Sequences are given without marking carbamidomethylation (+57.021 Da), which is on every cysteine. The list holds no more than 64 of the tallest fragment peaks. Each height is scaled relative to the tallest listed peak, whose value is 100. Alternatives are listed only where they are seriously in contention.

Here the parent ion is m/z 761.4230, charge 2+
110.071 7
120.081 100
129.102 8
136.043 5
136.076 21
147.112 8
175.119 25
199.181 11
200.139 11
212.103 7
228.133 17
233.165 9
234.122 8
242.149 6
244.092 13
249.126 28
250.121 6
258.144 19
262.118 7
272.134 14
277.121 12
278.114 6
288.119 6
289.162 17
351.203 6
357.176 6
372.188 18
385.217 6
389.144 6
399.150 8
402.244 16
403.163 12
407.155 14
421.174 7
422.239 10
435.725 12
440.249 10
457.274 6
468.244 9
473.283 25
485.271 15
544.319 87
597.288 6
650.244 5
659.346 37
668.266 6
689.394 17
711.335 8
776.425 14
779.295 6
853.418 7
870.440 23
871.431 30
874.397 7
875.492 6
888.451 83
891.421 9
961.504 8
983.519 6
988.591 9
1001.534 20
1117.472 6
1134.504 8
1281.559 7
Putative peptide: M[Dioxidation]ISGILVSPGIAFGK, 0.70
Precursor neutral mass: 1520.831 Da
Fragment ions:
immonium F: 120.081
y1-H2O: 129.102
a1: 136.043
y1: 147.112
GIA internal: 242.149
a2: 249.126
ISG internal: 258.144
b2: 277.121
y3: 351.203
b4-H2O: 403.163
b4: 421.174
y4: 422.239
y7: 689.394
y8: 776.425
y9: 875.492
y10: 988.591

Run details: Protein cleavage by trypsin. Which instrument and fragmentation? Q Exactive and HCD.